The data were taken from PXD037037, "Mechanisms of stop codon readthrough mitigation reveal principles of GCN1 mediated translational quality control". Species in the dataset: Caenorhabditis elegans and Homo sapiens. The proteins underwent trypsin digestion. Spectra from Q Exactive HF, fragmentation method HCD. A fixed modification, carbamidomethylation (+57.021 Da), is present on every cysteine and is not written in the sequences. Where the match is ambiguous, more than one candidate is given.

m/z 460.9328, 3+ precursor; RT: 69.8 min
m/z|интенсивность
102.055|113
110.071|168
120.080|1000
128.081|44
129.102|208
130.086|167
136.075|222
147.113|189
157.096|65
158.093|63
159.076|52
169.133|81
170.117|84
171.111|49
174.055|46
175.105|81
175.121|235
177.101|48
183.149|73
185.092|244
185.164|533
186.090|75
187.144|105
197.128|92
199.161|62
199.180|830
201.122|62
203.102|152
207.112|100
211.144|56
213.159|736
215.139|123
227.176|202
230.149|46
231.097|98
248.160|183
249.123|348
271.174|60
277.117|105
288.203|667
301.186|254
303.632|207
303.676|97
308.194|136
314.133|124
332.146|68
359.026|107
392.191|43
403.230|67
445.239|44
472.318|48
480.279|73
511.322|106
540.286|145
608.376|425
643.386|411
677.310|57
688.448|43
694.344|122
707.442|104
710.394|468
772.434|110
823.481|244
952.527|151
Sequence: ILTTEIGLHDLR
Match confidence: 99%
Modifications: none; Formula: C61H105N17O19; Precursor mass error: -0.5 ppm; Intensity explained: 31%; Backbone bonds with an ion: 8 of 11; Source protein: ATP-binding cassette sub-family C member 4 (ABCC4, O15439); Protein's organism: Homo sapiens; Precursor neutral mass: 1379.777 Da; Residues the ladder does not order: G7-L8
Fragment ions: 199.180 (a2), 288.203 (y2), 710.394 (y6), 823.481 (y7), 175.121 (y1), 227.176 (b2), 110.071 (imm(H)), 952.527 (y8), 540.286 (y4), 314.133 (TTE-H2O internal), 102.055 (imm(E)), 332.146 (TTE internal), 403.230 (y3), 158.093 (y1-NH3), 271.174 (y2-NH3)